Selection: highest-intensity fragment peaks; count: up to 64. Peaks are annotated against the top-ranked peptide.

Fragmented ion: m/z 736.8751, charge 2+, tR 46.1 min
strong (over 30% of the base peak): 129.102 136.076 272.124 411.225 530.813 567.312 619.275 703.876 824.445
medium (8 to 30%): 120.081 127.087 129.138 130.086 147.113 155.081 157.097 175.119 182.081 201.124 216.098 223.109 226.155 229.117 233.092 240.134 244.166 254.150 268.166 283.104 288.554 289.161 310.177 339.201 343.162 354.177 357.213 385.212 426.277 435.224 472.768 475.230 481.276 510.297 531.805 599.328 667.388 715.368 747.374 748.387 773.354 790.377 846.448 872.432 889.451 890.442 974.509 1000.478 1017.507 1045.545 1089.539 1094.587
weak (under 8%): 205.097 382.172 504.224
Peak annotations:
272.124,b3
129.102,a2
619.275,y7
175.119,y1
773.354,y8-NH3
790.377,y8
157.097,b2
357.213,a4
289.161,y3
385.212,b4
872.432,y9-NH3
889.451,y9
1017.507,y10
475.230,y5
1000.478,y10-NH3
Rank 1: GVDIAQVK[+43.0058]GSGEGGR
Assignment confidence: 90%
Mods: carbamylation on K8
Calculated monoisotopic mass: 1471.7379 Da
Mass error: -1.5 ppm
Intensity explained: 26%
Cleavages seen: 10 of 14
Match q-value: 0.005
Organism: Echinicola pacifica

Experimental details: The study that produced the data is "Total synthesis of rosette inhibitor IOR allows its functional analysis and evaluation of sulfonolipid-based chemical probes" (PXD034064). The study examines the function and protein binding partners of the bacterial sulfonolipid IOR-1A, an inhibitor of rosette formation in the choanoflagellate Salpingoeca rosetta. Synthetic photoaffinity IOR probes were applied to live cells or lysates of S. rosetta and of the bacteria Algoriphagus machipongonensis and Echinicola pacifica. After UV crosslinking, probe-bound proteins were enriched and identified by chemical proteomics. Proteins were digested with trypsin.